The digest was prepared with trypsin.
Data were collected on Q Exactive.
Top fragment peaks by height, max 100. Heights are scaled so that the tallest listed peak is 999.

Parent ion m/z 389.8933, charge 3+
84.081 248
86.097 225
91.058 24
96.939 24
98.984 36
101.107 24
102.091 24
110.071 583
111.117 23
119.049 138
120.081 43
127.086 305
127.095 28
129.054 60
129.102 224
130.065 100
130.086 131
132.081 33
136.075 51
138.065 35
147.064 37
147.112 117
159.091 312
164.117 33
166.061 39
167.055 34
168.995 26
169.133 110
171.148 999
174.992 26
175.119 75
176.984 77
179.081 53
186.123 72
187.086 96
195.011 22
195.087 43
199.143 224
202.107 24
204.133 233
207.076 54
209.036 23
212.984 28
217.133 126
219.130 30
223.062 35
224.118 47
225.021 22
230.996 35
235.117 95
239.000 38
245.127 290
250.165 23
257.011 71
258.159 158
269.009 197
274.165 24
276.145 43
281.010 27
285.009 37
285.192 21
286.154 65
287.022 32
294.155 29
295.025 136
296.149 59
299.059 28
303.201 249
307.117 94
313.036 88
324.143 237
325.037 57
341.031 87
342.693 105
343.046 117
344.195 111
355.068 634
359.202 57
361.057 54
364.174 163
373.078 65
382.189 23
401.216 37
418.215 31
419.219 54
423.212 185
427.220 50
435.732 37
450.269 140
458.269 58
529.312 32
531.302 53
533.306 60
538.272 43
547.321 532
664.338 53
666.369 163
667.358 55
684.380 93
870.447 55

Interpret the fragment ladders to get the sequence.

The precursor is at m/z 389.8933, its charge is 3+, and its neutral mass is 1166.658 Da.

In the y series, reading runs from the C-terminus and begins at water plus a proton (19.018):
y1 147.112: +128.094 = K
y2 204.133: +57.021 = G
y3 303.201: +99.068 = V
y4 450.269: +147.068 = F
y5 547.321: +97.052 = P
y6 684.380: +137.059 = H
How far from the last y ion to MH+? 483.29 = a gap, not read here

Combined: [483.29 Da]HPFVGK. These steps give only the mass of each gap.

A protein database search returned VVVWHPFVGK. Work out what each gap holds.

VVVW accounts for the 483.29 gap (calc. 483.285).
Whole peptide: calculated 1166.660 Da, measured 1166.658.

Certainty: secure
Fragment matches:
Imm-K-NH3	84.081
Imm-K	101.107
Imm-H	110.071
Imm-F	120.081
y1-H2O	129.102
y1-NH3	130.086
y1	147.112
Imm-W	159.091
a2	171.148
y2-H2O	186.123
b2	199.143
y2	204.133
y5++	274.165
y3-H2O	285.192
y3	303.201
y6++	342.693
internal-PFV	344.195
internal-PFVG	401.216
internal-VWH	423.212
y7-NH3++	427.220
y7++	435.732
y4	450.269
y5	547.321
y6-NH3	667.358
y6	684.380